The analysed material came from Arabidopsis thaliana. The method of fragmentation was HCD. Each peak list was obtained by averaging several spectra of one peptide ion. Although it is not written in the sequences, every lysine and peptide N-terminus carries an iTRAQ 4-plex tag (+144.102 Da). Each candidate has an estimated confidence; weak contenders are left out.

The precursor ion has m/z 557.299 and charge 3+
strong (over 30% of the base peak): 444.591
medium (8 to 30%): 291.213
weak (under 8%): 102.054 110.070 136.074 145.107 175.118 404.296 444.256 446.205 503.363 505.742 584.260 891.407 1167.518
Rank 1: SMREEGGFEVIK
Confidence in the match: 0.90
PTMs: only the fixed ones; Elemental formula: C67[13C]6H120N18[15N]2O22S; Theoretical neutral mass: 1668.8749 Da; Intensity explained: 22%; Backbone bonds with an ion: 4 of 11; Residues whose order the peaks leave open: S1-G7, F8-E9
Annotated peaks: {"y1+": 291.213, "y2+": 404.296, "cleaved tag": 145.107, "b7++": 446.205, "b7+": 891.407, "b9++": 584.260, "y3+": 503.363, "E immonium": 102.054, "b9+": 1167.518}